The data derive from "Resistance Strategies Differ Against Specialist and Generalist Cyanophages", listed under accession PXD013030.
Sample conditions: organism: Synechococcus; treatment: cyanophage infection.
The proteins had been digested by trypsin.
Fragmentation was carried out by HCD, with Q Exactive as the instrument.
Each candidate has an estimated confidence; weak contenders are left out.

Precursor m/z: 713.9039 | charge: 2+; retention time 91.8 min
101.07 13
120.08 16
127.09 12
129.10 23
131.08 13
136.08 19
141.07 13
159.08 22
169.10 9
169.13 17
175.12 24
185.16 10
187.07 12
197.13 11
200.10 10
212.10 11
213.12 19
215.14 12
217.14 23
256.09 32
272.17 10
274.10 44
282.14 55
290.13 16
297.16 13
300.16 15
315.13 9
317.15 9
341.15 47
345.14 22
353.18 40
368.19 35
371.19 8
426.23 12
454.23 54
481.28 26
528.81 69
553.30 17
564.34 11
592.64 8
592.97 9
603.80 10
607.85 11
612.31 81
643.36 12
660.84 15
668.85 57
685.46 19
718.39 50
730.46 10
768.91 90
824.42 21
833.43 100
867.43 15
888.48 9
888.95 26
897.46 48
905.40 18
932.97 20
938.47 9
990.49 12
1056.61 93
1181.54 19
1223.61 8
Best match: (+42.01)-VASAPASAGTKGVIR
How sure: 0.90
PTMs: acetylation on the N-terminus
Elemental formula: C61H107N19O20
Error: -0.5 ppm
Share of listed intensity explained: 23%
Backbone bonds with an ion: 6 of 14
Peaks accounted for:
1056.61  y(11)
528.81  y(11) 2+
282.14  b(3)-H2O
353.18  b(4)-H2O
175.12  y(1)
213.12  b(2)
300.16  b(3)
643.36  y(14) 2+
607.85  y(13) 2+
730.46  y(7)
317.15  internal SAGT
371.19  b(4)